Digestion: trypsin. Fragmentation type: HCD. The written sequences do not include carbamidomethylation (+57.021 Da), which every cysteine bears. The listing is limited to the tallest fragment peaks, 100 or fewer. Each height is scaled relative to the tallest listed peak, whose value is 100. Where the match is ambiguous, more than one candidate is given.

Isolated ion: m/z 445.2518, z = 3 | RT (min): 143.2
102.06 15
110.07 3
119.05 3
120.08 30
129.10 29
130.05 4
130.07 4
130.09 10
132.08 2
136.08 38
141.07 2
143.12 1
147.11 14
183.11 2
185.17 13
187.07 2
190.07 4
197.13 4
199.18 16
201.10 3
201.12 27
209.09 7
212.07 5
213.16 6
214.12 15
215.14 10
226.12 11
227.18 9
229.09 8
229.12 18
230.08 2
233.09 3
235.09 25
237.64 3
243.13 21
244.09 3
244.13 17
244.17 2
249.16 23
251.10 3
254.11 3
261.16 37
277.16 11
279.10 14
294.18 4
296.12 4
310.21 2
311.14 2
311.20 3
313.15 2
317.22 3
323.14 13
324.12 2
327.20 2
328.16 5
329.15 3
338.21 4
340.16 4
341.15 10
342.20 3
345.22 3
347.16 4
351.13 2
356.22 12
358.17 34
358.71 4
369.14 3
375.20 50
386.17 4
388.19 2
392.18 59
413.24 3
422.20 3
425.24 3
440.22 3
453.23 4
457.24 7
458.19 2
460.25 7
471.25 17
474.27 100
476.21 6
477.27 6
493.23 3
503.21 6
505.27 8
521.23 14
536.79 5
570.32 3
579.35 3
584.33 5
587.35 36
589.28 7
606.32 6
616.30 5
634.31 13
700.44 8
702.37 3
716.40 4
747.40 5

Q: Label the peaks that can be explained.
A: y1+ = 147.11 | y2+ = 261.16 | y3+ = 375.20 | y4+ = 474.27 | y4++ = 237.64 | y5+ = 587.35 | y5++ = 294.18 | y6+ = 700.44 | b2+ = 277.16 | b3+ = 392.18 | b4+ = 505.27 | b5+ = 634.31 | b6+ = 747.40 | y1-H2O+ = 129.10 | y1-NH3+ = 130.09 | y2-NH3+ = 244.13 | y4-NH3+ = 457.24 | b5-H2O+ = 616.30 | a2+ = 249.16 | a4+ = 477.27 | a5+ = 606.32 | internal IV-CO = 185.17 | internal LI-CO = 199.18 | internal NN-CO = 201.10 | internal DL-CO = 201.12 | internal IV = 213.16 | internal VN = 214.12 | internal LE-CO = 215.14 | internal LI = 227.18 | internal NN = 229.09 | internal DL = 229.12 | internal LE = 243.13 | internal YD-CO = 251.10 | internal YD = 279.10 | internal IVN = 327.20 | internal VNN = 328.16 | internal LEL-H2O = 338.21 | internal LEL = 356.22 | internal DLEL = 471.25 | internal YDLE = 521.23 | imm. E = 102.06 | imm. Y = 136.08

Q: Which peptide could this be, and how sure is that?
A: LYDLELIVNNK 0.99

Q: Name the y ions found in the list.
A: y1, y2, y3, y4, y5 and y6.

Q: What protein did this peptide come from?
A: Bile acid-CoA:amino acid N-acyltransferase (BAAT, Q14032), residues 107 to 117.